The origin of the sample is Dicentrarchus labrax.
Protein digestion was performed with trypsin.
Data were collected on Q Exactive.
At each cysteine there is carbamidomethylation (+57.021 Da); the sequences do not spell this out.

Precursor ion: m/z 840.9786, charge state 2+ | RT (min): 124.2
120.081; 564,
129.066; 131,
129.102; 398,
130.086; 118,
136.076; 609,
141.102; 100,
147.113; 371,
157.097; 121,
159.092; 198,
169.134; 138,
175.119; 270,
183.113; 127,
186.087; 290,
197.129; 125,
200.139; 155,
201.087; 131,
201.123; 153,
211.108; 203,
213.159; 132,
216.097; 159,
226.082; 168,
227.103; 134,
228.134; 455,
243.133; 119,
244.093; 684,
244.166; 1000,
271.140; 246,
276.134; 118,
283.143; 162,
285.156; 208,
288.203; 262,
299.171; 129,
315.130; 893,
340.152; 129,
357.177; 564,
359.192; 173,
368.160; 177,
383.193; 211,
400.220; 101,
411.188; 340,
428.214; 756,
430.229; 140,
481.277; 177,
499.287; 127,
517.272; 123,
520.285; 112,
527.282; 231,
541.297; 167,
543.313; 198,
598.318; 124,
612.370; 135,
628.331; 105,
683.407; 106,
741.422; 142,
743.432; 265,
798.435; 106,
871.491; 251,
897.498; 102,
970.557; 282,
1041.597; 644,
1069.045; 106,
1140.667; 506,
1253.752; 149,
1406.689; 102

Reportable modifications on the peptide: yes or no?
No, there is none to report.

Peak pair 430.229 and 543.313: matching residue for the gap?
Measured gap 113.084 versus residue mass 113.084: a match to leucine or isoleucine (L/I).

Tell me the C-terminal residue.
Lysine (K)

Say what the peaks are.
244.166 (y2), 315.130 (internal-NEA), 428.214 (b4), 244.093 (internal-NE), 1041.597 (y10), 357.177 (b3), 1140.667 (y11), 228.134 (b2), 129.102 (y1-18), 147.113 (y1), 411.188 (b4-17), 970.557 (y9), 743.432 (y7), 871.491 (y8), 211.108 (b2-17), 543.313 (y5), 359.192 (y3), 226.082 (internal-NE-18), 541.297 (b5), 216.097 (internal-QS), 200.139 (a2), 201.123 (internal-SI), 1253.752 (y12), 430.229 (y4), 213.159 (internal-IV), 201.087 (internal-EA), 340.152 (b3-17), 299.171 (internal-AVQ), 183.113 (internal-SI-18), 130.086 (y1-17), 400.220 (a4)

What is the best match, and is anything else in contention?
{"INEAIVAVQSIIADPK": 0.99}

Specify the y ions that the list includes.
y1, y2, y3, y4, y5, y7, y8, y9, y10, y11 and y12.

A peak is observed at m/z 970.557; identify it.
m/z 970.557 is assigned as y9, that is, the last 9 residues (VQSIIADPK), charge 1+.